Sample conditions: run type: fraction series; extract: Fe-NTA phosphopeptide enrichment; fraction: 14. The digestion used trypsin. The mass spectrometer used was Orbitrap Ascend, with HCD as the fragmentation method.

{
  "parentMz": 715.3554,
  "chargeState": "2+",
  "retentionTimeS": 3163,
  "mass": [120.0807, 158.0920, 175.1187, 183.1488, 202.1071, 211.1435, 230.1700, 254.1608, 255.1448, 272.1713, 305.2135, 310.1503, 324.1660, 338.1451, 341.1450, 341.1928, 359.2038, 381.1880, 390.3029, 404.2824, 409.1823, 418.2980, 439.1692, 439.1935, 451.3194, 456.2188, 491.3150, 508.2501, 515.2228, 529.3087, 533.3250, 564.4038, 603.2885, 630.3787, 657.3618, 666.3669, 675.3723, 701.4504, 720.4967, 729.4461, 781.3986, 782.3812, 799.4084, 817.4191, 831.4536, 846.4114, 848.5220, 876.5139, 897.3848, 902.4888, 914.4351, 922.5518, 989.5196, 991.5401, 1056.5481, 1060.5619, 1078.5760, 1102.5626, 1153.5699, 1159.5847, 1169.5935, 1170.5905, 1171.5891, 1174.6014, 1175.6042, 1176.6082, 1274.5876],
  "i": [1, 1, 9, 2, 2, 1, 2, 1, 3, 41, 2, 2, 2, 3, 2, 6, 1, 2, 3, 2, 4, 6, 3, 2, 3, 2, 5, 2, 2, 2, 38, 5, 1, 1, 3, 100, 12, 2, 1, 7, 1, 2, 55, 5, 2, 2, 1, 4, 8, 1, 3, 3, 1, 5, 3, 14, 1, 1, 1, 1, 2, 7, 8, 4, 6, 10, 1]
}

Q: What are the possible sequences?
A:
- [+304.2071]-LDPVFDS[+79.9663]PR (prob. 0.99)

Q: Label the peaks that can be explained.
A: imm F 120.0807 | y1-NH3 158.0920 | y1 175.1187 | y2-H2O 254.1608 | y2-NH3 255.1448 | y2 272.1713 | cleaved tag 305.2135 | y3-H3PO4 341.1928 | a1 390.3029 | b1 418.2980 | y3 439.1692 | y4-H3PO4 456.2188 | b2 533.3250 | y5-H3PO4 603.2885 | b3 630.3787 | precursor-H3PO4++ 666.3669 | a4 701.4504 | b4 729.4461 | y7-H3PO4 799.4084 | a5 848.5220 | b5 876.5139 | y7 897.3848 | y8-H3PO4 914.4351 | b6 991.5401 | b7-H3PO4 1060.5619